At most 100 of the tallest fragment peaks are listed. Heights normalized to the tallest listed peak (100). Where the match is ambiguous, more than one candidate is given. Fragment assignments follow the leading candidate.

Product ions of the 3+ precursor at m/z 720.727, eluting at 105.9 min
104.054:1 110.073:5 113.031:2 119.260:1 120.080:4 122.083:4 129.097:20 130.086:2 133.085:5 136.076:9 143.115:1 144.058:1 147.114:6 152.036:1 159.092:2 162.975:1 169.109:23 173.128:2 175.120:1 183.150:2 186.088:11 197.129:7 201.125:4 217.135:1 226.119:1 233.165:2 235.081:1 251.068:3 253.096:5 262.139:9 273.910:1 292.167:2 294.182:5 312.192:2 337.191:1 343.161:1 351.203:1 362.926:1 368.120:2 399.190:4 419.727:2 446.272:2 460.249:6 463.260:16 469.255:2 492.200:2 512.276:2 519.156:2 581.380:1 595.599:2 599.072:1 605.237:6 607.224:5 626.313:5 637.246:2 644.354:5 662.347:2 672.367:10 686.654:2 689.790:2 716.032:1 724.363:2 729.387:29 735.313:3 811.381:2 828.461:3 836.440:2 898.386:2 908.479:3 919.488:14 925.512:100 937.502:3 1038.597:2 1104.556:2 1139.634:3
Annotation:
175.120	y1
446.272	y4
672.367	y6
729.387	y7
828.461	y8
925.512	y9
463.260	y9++
1038.597	y10
1139.634	y11
186.088	b2
811.381	b9
908.479	y9-NH3
1104.556	b12-H2O
197.129	int. PV
226.119	int. QP
294.182	int. PIT-H2O
312.192	int. PIT
343.161	int. DLGG
351.203	int. PVGP
399.190	int. PVSD
512.276	int. PVSDL
Peptide candidates:
  GQPVSDLGGPITIPVGPETLGR (fairly confident)
Modified residues: none | Explained intensity: 51% | Bonds covered: 10 of 21 | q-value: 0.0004 | Order taken from the database: G1-Q2, P3-G9, P10-I11, P17-E18, T19-G21

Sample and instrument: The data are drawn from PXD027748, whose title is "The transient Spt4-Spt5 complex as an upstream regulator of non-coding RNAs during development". The biological source of the sample is Paramecium tetraurelia. Recorded for this sample: material: whole-cell extract; time: beginning of sexual cycle (meiosis); medium: WGP medium, then starved; extract: anti-FLAG immunoprecipitate. Enzyme: trypsin. Instrument = Q Exactive.